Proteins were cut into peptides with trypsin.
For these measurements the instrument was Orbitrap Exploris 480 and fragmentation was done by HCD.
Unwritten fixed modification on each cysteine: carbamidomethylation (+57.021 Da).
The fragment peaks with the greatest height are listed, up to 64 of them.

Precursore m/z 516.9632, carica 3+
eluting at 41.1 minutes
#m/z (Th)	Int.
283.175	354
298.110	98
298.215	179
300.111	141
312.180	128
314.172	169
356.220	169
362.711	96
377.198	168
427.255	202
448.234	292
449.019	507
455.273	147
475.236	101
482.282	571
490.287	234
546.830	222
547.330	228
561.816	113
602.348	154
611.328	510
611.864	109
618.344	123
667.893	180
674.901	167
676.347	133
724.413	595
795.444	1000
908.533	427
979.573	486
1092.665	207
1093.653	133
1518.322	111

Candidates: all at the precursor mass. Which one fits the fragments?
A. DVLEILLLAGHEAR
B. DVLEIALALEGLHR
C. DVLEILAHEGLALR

DVLEIALALEGLHR, labeled B.

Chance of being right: 99%
Peak identities: y7 795.444; y6 724.413; y4 482.282; y5 611.328; y9 979.573; y8 908.533; y9^2 490.287; y10^2 iso1 547.330; y10^2 546.830; y10 1092.665; int. LEIA 427.255; y12^2 667.893; int. IAL 298.215; int. EIA 314.172; int. LEI 356.220; y11-18^2 602.348; y2 312.180; y6^2 362.711